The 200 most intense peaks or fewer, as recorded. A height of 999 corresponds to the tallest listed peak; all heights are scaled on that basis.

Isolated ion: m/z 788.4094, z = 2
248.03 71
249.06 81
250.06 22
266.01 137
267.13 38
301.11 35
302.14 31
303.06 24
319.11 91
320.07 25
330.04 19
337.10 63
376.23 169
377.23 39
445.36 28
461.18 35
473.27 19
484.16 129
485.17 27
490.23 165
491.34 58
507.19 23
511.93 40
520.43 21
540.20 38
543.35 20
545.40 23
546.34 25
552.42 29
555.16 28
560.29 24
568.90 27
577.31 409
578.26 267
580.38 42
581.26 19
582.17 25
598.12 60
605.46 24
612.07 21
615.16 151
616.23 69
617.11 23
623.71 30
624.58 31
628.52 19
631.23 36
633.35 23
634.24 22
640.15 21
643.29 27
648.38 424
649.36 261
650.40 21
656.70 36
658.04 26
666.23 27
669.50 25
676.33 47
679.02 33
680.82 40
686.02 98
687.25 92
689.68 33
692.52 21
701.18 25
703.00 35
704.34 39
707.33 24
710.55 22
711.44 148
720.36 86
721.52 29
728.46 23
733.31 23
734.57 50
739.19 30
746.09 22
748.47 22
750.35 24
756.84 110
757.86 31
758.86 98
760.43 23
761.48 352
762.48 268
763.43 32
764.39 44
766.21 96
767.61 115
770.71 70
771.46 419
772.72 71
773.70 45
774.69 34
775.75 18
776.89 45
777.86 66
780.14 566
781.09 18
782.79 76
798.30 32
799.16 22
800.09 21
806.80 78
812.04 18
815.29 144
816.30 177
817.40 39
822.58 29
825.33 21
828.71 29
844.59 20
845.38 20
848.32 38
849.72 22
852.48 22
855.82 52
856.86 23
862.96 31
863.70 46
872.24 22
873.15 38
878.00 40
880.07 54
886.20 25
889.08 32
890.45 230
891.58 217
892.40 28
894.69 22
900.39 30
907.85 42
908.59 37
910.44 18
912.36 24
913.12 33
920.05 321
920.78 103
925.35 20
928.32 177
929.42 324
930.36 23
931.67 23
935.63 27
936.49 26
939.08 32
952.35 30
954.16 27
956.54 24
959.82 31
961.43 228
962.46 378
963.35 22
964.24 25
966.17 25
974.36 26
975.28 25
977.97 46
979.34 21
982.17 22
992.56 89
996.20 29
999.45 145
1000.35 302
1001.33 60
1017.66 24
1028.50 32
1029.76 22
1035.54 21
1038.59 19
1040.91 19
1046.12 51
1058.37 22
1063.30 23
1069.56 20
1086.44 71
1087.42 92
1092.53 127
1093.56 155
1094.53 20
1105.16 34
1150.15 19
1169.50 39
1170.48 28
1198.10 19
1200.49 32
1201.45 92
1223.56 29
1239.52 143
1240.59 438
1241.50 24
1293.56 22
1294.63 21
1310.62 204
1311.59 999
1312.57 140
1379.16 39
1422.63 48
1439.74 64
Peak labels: 780.14 parent-NH3++ | 648.38 y4 | 577.31 y3 | 761.48 y5 | 890.45 y6 | 961.43 y7 | 1310.62 y10 | 928.32 b8 | 376.23 y1 | 490.23 y2 | 615.16 b5 | 999.45 b9 | 815.29 b7 | 1239.52 y9 | 266.01 b2 | 484.16 b4 | 1092.53 y8 | 319.11 b3-H2O | 720.36 y11++ | 249.06 b2-NH3 | 248.03 b2-H2O | 1086.44 b10 | 616.23 b5 13C | 337.10 b3 | 491.34 y2 13C | 377.23 y1 13C | 1200.49 b11 | 798.30 b7-NH3 | 485.17 b4 13C | 560.29 y3-NH3 | 1293.56 y10-NH3 | 1294.63 y10-NH3 13C
Candidate peptides:
1) HQAFMAELASNK[TMT6plex], confident
Mods: a TMT 6/10/11-plex tag on K12
Calculated mass: 1574.8078 Da
Explained intensity: 32%
Bonds covered: 11 of 11
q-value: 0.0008
Source protein: Spectrin beta chain, non-erythrocytic 1 (SPTBN1, Q01082)
Position in protein: 1316-1327
Species: Homo sapiens
Residues whose order the peaks leave open: none

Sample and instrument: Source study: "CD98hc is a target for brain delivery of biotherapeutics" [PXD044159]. Organism of origin: Homo sapiens. The proteins had been digested by trypsin. Run on Orbitrap Fusion, fragmented with CID. Fragments were measured at unit resolution, so match them within 0.5 m/z.